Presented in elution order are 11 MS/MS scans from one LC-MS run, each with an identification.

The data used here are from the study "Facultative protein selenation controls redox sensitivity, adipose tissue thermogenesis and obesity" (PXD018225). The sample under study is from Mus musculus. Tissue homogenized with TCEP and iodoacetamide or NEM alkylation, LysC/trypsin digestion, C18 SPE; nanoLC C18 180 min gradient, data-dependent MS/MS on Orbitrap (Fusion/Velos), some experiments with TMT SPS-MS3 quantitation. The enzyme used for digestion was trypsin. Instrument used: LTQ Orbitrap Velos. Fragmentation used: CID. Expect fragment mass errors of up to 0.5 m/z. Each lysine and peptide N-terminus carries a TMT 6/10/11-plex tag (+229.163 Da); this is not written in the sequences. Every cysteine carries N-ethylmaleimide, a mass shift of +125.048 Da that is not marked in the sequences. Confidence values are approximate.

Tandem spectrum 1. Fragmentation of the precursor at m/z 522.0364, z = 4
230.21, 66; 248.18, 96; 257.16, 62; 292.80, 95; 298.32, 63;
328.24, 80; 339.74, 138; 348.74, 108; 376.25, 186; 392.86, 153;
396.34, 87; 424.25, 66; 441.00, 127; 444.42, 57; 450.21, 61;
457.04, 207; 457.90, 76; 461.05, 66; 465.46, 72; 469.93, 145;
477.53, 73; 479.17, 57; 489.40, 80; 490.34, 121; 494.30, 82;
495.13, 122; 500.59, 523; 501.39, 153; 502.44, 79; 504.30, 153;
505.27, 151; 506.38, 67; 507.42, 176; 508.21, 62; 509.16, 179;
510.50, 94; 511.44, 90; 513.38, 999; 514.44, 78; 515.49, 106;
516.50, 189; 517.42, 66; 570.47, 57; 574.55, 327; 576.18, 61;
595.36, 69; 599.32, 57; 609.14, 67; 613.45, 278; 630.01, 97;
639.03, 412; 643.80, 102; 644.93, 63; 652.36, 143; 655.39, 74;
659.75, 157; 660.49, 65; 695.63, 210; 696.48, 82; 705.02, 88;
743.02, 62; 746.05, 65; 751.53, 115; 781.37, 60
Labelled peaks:
y1	376.25
y2	513.38
y3(2+)	292.80
y7(2+)	500.59
y8(2+)	574.55
y9(2+)	639.03
y10(2+)	695.63
y11(2+)	746.05
b2	424.25
b4	595.36
b5(2+)	348.74
b7(2+)	469.93
b12(2+)	751.53
y2 13C	514.44
Sequence: GHNGTIEFTSLDAHK (confidence 0.99)
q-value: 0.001
Protein: Serine/threonine-protein kinase VRK2 (Vrk2, Q8BN21)

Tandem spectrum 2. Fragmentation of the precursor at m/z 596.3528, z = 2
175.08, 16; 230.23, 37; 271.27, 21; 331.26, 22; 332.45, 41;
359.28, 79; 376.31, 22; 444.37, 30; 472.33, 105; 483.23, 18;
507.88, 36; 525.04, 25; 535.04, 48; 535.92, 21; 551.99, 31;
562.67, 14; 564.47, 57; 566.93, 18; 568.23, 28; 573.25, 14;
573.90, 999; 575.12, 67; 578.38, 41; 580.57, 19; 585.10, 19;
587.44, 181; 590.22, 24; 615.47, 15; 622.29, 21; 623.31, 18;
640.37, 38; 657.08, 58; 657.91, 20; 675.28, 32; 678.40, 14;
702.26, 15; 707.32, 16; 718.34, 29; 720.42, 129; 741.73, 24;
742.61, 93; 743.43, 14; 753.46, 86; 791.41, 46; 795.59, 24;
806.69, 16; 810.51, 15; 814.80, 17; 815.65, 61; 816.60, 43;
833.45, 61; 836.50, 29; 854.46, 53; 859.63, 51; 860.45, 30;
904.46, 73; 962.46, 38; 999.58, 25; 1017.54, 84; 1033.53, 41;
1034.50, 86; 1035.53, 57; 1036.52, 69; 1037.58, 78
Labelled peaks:
y1	175.08
y6	720.42
y7	833.45
b1	359.28
b2	472.33
b4	640.37
b5	753.46
b6	854.46
b7	1017.54
b4-H2O	622.29
b6-H2O	836.50
b7-H2O	999.58
a1	331.26
a2	444.37
p-H2O(2+)	587.44
Sequence: EIPAITYR (confidence 0.99)
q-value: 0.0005
Protein: Sushi, von Willebrand factor type A, EGF and pentraxin domain-containing protein 1 (Svep1, A2AVA0)

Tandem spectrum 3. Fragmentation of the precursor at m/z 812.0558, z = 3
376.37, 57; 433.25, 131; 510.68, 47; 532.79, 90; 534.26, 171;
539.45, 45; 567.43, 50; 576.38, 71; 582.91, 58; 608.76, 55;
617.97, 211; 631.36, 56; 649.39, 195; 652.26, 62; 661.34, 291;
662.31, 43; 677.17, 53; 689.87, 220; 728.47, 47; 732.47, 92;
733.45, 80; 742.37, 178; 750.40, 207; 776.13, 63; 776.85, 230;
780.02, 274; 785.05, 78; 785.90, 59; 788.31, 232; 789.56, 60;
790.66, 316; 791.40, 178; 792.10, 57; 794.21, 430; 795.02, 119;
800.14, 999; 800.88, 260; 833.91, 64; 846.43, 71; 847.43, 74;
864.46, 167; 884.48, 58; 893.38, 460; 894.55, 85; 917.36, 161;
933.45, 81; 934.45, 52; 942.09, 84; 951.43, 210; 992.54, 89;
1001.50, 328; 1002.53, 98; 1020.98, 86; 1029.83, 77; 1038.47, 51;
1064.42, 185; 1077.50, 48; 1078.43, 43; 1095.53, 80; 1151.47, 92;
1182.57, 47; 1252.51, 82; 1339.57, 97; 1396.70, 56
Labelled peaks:
y2	433.25
y3	534.26
y4	649.39
y5	750.40
y6	864.46
y7	951.43
y8	1038.47
y9	1095.53
y10	1182.57
b5	788.31
b6	917.36
b7	1064.42
b7(2+)	532.79
b8	1151.47
b9	1252.51
b10	1339.57
b11	1396.70
b12(2+)	742.37
b15(2+)	893.38
b17(2+)	1001.50
b18(2+)	1029.83
y4-H2O	631.36
y6-H2O	846.43
y6-NH3	847.43
y7-H2O	933.45
y9-H2O	1077.50
y10-H2O(2+)	582.91
b9-H2O(2+)	617.97
b11-H2O(2+)	689.87
b13-H2O(2+)	776.85
b14-H2O(2+)	833.91
b15-H2O(2+)	884.48
b16-H2O(2+)	942.09
b17-H2O(2+)	992.54
b18-H2O(2+)	1020.98
b10-H2O(2+) or a4	661.34
Sequence: SCSGVEFSTSGSSNTDTGK (confidence 0.99)
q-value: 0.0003
Protein: Non-selective voltage-gated ion channel VDAC2 (Vdac2, Q60930)

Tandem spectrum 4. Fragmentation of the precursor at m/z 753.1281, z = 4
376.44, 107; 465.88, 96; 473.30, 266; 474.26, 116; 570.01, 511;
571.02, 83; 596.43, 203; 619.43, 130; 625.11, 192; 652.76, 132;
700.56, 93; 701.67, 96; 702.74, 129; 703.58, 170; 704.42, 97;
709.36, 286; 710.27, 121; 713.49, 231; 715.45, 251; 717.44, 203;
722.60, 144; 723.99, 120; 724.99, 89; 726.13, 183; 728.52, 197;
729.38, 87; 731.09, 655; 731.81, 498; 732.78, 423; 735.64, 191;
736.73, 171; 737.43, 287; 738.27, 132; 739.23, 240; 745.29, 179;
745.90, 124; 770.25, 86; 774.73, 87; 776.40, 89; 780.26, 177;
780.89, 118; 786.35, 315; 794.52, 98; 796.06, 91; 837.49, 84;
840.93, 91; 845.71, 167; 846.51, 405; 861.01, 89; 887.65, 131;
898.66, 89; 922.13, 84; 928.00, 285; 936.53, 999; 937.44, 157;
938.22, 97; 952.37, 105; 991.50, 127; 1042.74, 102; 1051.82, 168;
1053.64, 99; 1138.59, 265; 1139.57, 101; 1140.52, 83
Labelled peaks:
y1	376.44
y2	473.30
y4	715.45
y11(2+)	731.81
y15(2+)	936.53
b8	991.50
b9	1138.59
b9(2+)	570.01
b12(2+)	726.13
b13(2+)	774.73
y2 13C	474.26
b9 13C	1139.57
Sequence: AGPGTTYNFPQSPSANEMTNNQPK (confidence 0.90)
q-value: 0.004
Protein: Melanoma-associated antigen D1 (Maged1, Q9QYH6)

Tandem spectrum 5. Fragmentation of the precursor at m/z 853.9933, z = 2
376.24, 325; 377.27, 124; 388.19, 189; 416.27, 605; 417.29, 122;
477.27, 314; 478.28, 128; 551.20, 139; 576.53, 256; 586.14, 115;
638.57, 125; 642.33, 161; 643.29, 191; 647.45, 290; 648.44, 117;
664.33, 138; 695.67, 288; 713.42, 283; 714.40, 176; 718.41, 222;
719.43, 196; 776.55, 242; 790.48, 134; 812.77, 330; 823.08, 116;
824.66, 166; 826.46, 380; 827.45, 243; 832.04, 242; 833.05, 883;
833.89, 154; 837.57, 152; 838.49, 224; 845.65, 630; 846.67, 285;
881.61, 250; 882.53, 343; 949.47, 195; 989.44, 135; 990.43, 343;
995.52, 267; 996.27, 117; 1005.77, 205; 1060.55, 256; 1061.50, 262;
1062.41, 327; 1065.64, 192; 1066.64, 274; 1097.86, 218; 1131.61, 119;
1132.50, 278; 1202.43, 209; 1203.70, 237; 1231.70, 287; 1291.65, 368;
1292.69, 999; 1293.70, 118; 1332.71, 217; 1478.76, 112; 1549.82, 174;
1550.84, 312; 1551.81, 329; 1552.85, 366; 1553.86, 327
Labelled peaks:
y1	376.24
y2	477.27
y3	576.53
y4	647.45
y5	718.41
y6	881.61
y8	1065.64
y10	1291.65
b2	416.27
b4	642.33
b5	713.42
b6	826.46
b7	989.44
b8	1060.55
b9	1131.61
a2	388.19
b2 13C	417.29
y2 13C	478.28
y4 13C	648.44
b6 13C	827.45
Sequence: GEPEALYAAVTK (confidence 0.99)
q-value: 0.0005

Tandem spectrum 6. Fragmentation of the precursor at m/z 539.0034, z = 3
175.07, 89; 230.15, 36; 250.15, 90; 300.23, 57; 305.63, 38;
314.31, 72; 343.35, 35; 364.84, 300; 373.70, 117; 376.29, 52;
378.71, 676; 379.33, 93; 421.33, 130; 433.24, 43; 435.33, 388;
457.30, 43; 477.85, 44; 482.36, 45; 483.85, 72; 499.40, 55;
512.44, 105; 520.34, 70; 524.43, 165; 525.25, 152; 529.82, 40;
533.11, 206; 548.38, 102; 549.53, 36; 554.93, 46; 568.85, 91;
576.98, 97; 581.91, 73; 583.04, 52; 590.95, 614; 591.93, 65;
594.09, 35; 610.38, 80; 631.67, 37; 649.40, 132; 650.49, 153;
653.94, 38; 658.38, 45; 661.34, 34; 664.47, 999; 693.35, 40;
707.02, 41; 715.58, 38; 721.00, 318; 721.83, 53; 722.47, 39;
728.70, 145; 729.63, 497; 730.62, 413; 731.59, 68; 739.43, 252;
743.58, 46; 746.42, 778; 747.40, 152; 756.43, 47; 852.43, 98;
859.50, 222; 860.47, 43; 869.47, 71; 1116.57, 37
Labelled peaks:
y1	175.07
y4	548.38
y5	649.40
y6	746.42
y6(2+)	373.70
y7	859.50
y9	1116.57
b1	343.35
b2	499.40
b2(2+)	250.15
b3(2+)	314.31
b4	756.43
b4(2+)	378.71
b5	869.47
b6(2+)	483.85
b8(2+)	590.95
b9(2+)	664.47
b10(2+)	721.00
y6-H2O(2+)	364.84
y7-H2O(2+)	421.33
b2-NH3	482.36
b3-NH3	610.38
b4-NH3	739.43
b8-H2O(2+)	581.91
y3 or b5(2+)	435.33
p-H2O(3+)	533.11
y4 13C	549.53
y6 13C	747.40
y7 13C	860.47
Sequence: LRQELPTLFLR (confidence 0.99)
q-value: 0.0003
Protein: Uncharacterized protein (2310061I04Rik, Q3UM69)

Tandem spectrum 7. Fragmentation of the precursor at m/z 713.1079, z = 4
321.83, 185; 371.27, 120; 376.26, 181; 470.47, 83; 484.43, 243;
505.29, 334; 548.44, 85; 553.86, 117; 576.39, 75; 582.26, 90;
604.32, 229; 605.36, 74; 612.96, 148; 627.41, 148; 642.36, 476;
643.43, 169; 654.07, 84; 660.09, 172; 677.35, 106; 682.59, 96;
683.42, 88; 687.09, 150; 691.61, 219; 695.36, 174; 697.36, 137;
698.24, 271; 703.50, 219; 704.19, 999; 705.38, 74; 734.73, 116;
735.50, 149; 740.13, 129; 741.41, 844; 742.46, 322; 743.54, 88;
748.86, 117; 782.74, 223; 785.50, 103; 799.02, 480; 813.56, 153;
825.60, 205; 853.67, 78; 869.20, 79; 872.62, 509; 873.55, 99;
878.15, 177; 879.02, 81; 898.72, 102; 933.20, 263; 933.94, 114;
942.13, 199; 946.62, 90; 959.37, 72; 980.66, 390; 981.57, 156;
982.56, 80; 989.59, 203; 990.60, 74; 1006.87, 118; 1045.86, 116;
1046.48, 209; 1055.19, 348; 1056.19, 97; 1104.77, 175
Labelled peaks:
y1	376.26
y2	505.29
y3	642.36
y3(2+)	321.83
y6	959.37
y7(2+)	553.86
y8(2+)	627.41
y9(2+)	691.61
y10(2+)	748.86
y11(2+)	813.56
y12(2+)	878.15
y13(2+)	942.13
b3	604.32
b6(2+)	484.43
b7(2+)	548.44
b8(2+)	612.96
b9(2+)	677.35
b11(2+)	799.02
b14(2+)	989.59
b16(2+)	1104.77
b14-H2O(2+)	980.66
a3	576.39
b4(2+) or y4(2+)	371.27
y4 or b4	741.41
b12(2+) or y5	872.62
y15(2+) or b15(2+)	1055.19
b3 13C	605.36
y3 13C	643.43
Sequence: LNFHPEQEEDQFFSMVHEK (confidence 0.99)
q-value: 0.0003
Protein: FAST kinase domain-containing protein 4 (Tbrg4, Q91YM4)

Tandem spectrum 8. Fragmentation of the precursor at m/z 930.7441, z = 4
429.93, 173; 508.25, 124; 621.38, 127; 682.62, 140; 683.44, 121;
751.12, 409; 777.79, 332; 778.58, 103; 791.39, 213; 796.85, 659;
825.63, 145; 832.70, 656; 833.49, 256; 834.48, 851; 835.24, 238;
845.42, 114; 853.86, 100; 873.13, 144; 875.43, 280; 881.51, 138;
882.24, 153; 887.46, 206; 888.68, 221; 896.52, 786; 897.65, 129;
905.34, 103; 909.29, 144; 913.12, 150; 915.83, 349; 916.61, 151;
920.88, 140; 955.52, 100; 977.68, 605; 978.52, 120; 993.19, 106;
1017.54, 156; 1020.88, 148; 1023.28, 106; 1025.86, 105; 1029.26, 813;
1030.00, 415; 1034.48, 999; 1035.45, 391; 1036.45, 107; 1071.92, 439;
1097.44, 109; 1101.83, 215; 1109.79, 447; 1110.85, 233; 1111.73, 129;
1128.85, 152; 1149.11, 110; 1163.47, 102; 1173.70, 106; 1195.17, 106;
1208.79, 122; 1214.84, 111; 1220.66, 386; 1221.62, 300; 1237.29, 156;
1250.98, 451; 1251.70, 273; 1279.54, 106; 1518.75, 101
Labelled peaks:
y4	508.25
y5	621.38
y7	791.39
y9	977.68
y10	1034.48
y11	1220.66
y14	1518.75
y19(2+)	1029.26
b5(2+)	429.93
b10(2+)	682.62
b11(2+)	751.12
b12(2+)	832.70
b18(3+)	777.79
b20(2+)	1250.98
b20(3+)	834.48
b21(3+)	896.52
b27(3+)	1071.92
y10-NH3	1017.54
y9 13C	978.52
y10 13C	1035.45
y11 13C	1221.62
Sequence: ERVEDVPIPVHYPPESQQGLWGGEGLILGYR (confidence 0.99)
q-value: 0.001
Protein: Large ribosomal subunit protein bL28m (Mrpl28, Q9D1B9)

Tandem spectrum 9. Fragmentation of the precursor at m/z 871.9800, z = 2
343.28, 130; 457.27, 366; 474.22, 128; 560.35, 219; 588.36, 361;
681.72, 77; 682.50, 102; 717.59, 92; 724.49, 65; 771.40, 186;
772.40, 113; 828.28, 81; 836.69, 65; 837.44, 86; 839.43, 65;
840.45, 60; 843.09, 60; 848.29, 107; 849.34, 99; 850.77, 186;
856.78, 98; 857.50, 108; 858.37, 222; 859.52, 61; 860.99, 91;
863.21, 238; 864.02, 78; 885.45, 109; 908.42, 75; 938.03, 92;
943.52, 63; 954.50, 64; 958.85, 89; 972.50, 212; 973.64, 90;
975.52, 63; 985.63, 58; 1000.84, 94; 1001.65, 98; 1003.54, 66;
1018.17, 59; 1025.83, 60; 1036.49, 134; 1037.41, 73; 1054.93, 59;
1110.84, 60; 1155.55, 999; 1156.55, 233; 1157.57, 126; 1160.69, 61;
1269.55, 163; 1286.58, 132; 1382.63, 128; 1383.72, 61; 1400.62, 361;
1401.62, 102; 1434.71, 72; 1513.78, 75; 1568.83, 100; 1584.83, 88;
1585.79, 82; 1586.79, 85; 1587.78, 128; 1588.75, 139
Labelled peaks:
y3	474.22
y6	771.40
y7	858.37
y10	1155.55
y11	1286.58
y12	1400.62
b1	343.28
b2	457.27
b3	588.36
b5	772.40
b6	885.45
b7	972.50
b12	1568.83
a3	560.35
a6	857.50
b10 or y11-NH3	1269.55
b11 or y12-H2O	1382.63
p-H2O(2+)	863.21
y7 13C	859.52
b7 13C	973.64
y10 13C	1156.55
y12 13C	1401.62
Sequence: INMPSLSPAELWR (confidence 0.99)
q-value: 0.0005
Protein: Probable proline--tRNA ligase, mitochondrial (Pars2, Q8CFI5)

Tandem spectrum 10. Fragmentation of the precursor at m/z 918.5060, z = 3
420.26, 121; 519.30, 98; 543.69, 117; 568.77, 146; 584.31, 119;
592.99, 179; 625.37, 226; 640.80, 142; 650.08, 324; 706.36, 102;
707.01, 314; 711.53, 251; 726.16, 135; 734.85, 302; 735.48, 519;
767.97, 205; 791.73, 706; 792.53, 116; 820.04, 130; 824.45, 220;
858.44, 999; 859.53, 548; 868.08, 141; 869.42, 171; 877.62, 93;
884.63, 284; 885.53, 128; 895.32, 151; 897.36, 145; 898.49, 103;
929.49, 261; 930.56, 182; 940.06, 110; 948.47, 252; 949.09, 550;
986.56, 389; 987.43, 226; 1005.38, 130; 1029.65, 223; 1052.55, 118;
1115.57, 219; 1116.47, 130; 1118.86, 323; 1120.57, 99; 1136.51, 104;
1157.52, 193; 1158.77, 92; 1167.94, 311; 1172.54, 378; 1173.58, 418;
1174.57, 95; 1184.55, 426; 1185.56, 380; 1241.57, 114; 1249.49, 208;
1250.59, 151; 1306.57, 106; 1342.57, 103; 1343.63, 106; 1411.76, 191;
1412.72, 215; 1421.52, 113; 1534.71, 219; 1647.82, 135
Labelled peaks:
y4	420.26
y5	519.30
y8	858.44
y9	929.49
y10	986.56
y11	1115.57
y12	1172.54
y14	1342.57
b9	1184.55
b9(2+)	592.99
b10	1241.57
b11(2+)	650.08
b12	1411.76
b13(2+)	734.85
b14(2+)	791.73
b15(2+)	820.04
b16(2+)	884.63
b18(2+)	948.47
b22(2+)	1167.94
b20-H2O(2+)	1052.55
b22-H2O(2+)	1158.77
y8 13C	859.53
y9 13C	930.56
y10 13C	987.43
y11 13C	1116.47
b9 13C	1185.56
y14 13C	1343.63
Sequence: EIINTIDGVGGLGIGEGAPEIVTGSR (confidence 0.90)
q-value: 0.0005

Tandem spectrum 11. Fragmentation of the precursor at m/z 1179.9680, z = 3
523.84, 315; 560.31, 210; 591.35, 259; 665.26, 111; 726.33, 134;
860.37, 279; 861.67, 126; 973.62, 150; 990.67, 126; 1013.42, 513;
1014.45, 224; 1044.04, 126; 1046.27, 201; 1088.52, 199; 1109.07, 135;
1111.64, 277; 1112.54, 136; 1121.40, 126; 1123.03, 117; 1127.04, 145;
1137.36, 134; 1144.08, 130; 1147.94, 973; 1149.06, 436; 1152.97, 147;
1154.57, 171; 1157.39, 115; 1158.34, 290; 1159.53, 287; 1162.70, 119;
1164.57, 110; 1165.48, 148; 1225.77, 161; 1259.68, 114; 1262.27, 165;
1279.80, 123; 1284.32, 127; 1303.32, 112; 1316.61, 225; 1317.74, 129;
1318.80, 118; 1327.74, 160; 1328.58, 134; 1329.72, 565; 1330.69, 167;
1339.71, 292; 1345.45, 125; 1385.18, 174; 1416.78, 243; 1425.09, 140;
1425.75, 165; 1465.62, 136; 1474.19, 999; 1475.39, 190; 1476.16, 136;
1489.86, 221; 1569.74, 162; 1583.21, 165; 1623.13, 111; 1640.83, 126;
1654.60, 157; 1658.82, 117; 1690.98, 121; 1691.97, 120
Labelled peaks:
y3	560.31
y5(2+)	523.84
y8	1329.72
y9	1416.78
y11	1658.82
y16(2+)	1111.64
y18(2+)	1225.77
y20(2+)	1339.71
y23(2+)	1474.19
b3	591.35
b6	860.37
b7	973.62
b8	1088.52
b10	1316.61
b23(2+)	1489.86
y11-H2O	1640.83
b13-H2O	1569.74
b10 13C	1317.74
y8 13C	1330.69
Sequence: FTLPGDIDIDSIAYEELSPADKEPSK (confidence 0.90)
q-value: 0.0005
Protein: Neuroblastoma amplified sequence (Nbas, E9Q411)